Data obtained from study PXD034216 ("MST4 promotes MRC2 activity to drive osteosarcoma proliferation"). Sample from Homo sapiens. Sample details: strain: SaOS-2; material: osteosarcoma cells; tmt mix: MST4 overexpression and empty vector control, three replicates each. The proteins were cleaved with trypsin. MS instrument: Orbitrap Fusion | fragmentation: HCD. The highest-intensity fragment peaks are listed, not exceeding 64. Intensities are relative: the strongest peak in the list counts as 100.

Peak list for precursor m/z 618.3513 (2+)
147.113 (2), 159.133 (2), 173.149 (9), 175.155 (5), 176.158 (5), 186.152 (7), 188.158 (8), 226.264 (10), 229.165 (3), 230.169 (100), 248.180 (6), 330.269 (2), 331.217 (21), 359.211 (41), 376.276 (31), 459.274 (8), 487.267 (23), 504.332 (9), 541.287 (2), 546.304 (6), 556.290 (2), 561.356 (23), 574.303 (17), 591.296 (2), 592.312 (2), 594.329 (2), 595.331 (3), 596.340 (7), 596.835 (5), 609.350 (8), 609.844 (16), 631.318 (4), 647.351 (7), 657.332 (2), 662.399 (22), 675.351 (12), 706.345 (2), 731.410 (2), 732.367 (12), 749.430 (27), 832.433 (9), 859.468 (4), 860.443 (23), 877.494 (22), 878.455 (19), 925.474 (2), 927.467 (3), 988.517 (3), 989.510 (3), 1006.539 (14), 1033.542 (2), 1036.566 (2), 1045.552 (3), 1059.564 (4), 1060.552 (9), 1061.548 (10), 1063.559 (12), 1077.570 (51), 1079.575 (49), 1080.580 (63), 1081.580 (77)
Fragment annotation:
376.276  y1 +K[TMT6plex]
504.332  y2 +Q
561.356  y3 +G
662.399  y4 +T
749.430  y5 +S
877.494  y6 +Q
359.211  b1 +[TMT6plex]-E
487.267  b2 +Q
574.303  b3 +S
675.351  b4 +T
732.367  b5 +G
860.443  b6 +Q
859.468  y6-H2O
556.290  b3-H2O
657.332  b4-H2O
331.217  a1
459.274  a2
546.304  a3
647.351  a4
832.433  a6
609.350  precursor-H2O(2+)
609.844  precursor-NH3(2+)
230.169  tag ion
Ranked matches:
1. [TMT6plex]-EQSTGQK[TMT6plex] [confident]
Mods: a TMT 6/10/11-plex tag on the N-terminus and a TMT 6/10/11-plex tag on K7 | Precursor mass error: -3.4 ppm | Matched intensity: 52% | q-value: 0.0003 | Source protein: Hypoxia up-regulated protein 1 (HYOU1, Q9Y4L1) | Residues: 985-991 | Order taken from the database: none